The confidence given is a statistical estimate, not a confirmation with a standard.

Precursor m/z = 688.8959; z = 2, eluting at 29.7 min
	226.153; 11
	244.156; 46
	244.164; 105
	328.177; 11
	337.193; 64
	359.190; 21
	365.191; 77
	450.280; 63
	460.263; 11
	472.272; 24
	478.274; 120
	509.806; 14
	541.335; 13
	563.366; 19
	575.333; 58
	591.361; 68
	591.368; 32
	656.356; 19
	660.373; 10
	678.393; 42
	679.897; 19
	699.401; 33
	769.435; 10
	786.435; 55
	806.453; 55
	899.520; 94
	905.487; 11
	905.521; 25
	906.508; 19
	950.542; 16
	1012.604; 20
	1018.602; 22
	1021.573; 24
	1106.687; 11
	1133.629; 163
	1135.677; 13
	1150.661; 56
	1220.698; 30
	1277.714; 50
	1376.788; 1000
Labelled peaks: 244.164 (y2+); 359.190 (y3+); 472.272 (y4+); 699.401 (y7+); 786.435 (y8+); 899.520 (y9+); 1012.604 (y10+); 575.333 (y11++); 1220.698 (y12+); 1277.714 (y13+); 365.191 (b4+); 478.274 (b5+); 591.361 (b6+); 678.393 (b7+); 806.453 (b9+); 905.521 (b10+); 1018.602 (b11+); 509.806 (b11++); 1133.629 (b12+); 226.153 (y2-H2O+); 460.263 (b5-H2O+); 660.373 (b7-H2O+); 450.280 (a5+); 563.366 (a6+); 679.897 (precursor-H2O++); 1376.788 (precursor+)
Candidate: VGAHILSGAVIDPK, probability 0.99
Error: -3.7 ppm
Matched intensity: 86%
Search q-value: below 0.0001
From protein: Electron transfer flavoprotein-ubiquinone oxidoreductase (fzeA, A0A0H3C7Z9)
Position in protein: 52-65
Protein's organism: Caulobacter vibrioides
Peptide ends: one end was not made by the enzyme

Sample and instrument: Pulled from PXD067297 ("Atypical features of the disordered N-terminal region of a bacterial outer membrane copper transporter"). Sample species: Caulobacter vibrioides NA1000. Sample details: strain: NA1000; medium: PYE. Digestion enzyme: trypsin. MS used: timsTOF Pro.